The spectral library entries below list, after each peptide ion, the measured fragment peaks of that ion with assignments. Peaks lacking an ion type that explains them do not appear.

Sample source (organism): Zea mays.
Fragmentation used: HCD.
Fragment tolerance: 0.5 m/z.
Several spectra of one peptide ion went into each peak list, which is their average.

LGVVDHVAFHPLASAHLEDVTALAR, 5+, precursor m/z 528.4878
157.1 (801) (y(1)-H2O), 171.2 (265) (b(2)), 175.2 (414) (y(1)), 246.2 (289) (y(2)),
359.3 (307) (y(3)), 430.4 (503) (y(4)), 522.3 (350) (y(15)+++), 531.4 (783) (y(5)),
532.4 (209) (y(5) isotope), 563.0 (361) (y(10)++), 593.4 (236) (a(6)), 621.4 (163) (b(6)),
630.5 (598) (y(6)), 631.6 (217) (y(6) isotope), 677.6 (523) (y(13)++), 734.1 (348) (y(14)++),
745.5 (701) (y(7)), 746.5 (283) (y(7) isotope), 773.6 (215) (y(15)-H2O++ or b(8)-H2O), 782.7 (880) (y(15)++),
874.5 (999) (y(8)), 875.5 (415) (y(8) isotope), 938.6 (249) (b(9)), 960.3 (166) (y(18)++),
987.7 (611) (y(9)), 988.6 (304) (y(9) isotope), 1124.7 (345) (y(10))
Conf.: 0.99

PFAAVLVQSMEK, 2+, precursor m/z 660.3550
147.1 (462) (y(1)), 217.2 (999) (a(2)), 245.2 (621) (b(2)), 276.2 (146) (y(2)),
288.2 (156) (a(3)), 316.2 (575) (b(3)), 387.3 (390) (b(4)), 458.4 (148) (a(5)),
486.3 (174) (b(5)), 494.4 (287) (y(4)), 599.5 (197) (b(6)), 605.3 (162) (y(5)-NH3),
622.3 (284) (y(5)), 651.6 (359) (precursor-H2O++), 721.5 (585) (y(6)), 834.6 (509) (y(7)),
835.6 (208) (y(7) isotope), 933.6 (378) (y(8)), 1004.6 (355) (y(9)), 1027.7 (153) (b(10)-NH3),
1075.7 (588) (y(10)), 1076.6 (207) (y(10) isotope), 1222.7 (230) (y(11))
Conf.: 0.99